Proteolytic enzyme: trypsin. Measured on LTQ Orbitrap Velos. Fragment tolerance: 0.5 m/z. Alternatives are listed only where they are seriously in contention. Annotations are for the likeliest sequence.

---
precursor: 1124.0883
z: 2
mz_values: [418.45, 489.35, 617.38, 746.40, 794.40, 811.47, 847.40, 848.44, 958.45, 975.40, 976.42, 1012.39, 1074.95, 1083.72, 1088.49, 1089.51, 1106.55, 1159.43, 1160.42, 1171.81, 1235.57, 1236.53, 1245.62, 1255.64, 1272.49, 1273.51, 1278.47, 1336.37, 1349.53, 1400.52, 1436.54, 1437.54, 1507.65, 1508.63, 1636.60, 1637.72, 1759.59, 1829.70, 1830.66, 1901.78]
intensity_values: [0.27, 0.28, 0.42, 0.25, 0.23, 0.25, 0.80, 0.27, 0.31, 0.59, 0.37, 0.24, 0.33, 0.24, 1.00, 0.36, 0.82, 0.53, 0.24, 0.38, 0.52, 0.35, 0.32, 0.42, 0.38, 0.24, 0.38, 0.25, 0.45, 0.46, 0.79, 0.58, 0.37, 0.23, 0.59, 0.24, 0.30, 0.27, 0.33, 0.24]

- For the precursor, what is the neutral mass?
  2246.162 Da, the result of (m/z minus 1.00728) times 2.

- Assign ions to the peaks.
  {"y5": 489.35, "y7": 617.38, "y8": 746.40, "b8-NH3": 794.40, "b8": 811.47, "y9": 847.40, "y9 isotope": 848.44, "y10": 975.40, "y10 isotope": 976.42, "b10": 1012.39, "y11": 1088.49, "y11 isotope": 1089.51, "b11": 1159.43, "b11 isotope": 1160.42, "y12": 1235.57, "y12 isotope": 1236.53, "b12": 1272.49, "b12 isotope": 1273.51, "y13": 1349.53, "b13": 1400.52, "y14": 1436.54, "y14 isotope": 1437.54, "y15": 1507.65, "y15 isotope": 1508.63, "y16": 1636.60, "y16 isotope": 1637.72, "b18": 1829.70, "b18 isotope": 1830.66}

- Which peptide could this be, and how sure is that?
  AANILQEASNFLQTEGAAALSK
How sure: 99%

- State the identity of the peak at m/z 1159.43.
  What appears at m/z 1159.43 is b11, namely the first 11 residues (AANILQEASNF), charge 1+.